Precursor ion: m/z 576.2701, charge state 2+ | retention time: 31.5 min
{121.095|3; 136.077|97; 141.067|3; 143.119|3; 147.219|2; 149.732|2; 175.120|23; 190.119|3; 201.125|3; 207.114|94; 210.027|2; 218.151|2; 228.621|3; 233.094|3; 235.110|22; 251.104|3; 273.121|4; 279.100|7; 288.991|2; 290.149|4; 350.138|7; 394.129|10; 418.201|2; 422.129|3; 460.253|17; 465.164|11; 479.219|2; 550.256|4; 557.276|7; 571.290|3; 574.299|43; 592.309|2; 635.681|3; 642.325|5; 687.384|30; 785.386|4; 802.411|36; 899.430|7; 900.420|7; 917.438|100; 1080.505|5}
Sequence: AYDDINGLDR (almost certain, 99%)
Mods: none
Theoretical neutral mass: 1150.5255 Da
Precursor mass error: +0.2 ppm
Cleavages seen: 8 of 9
Observed mass: 1150.526 Da
Order taken from the database: G7-L8
Fragment assignments: 917.438 = y8, 136.077 = immonium Y, 207.114 = a2, 574.299 = y5, 802.411 = y7, 687.384 = y6, 175.120 = y1, 235.110 = b2, 460.253 = y4, 465.164 = b4, 394.129 = internal YDD, 900.420 = y8-17, 899.430 = y8-18, 279.100 = internal YD, 350.138 = b3, 557.276 = y5-17, 1080.505 = y9, 785.386 = y7-17, 273.121 = y2-17, 290.149 = y2, 251.104 = internal YD-28

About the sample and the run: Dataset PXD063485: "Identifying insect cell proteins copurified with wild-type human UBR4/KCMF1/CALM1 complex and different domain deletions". This one is from Trichoplusia ni. The sample: strain: High Five cells; material: purified recombinant human UBR4/KCMF1/CALM1 complex with copurified insect proteins; extract: HisTrap affinity and size-exclusion purification. The enzyme used for digestion was trypsin. These are HCD spectra acquired on Orbitrap Exploris 480.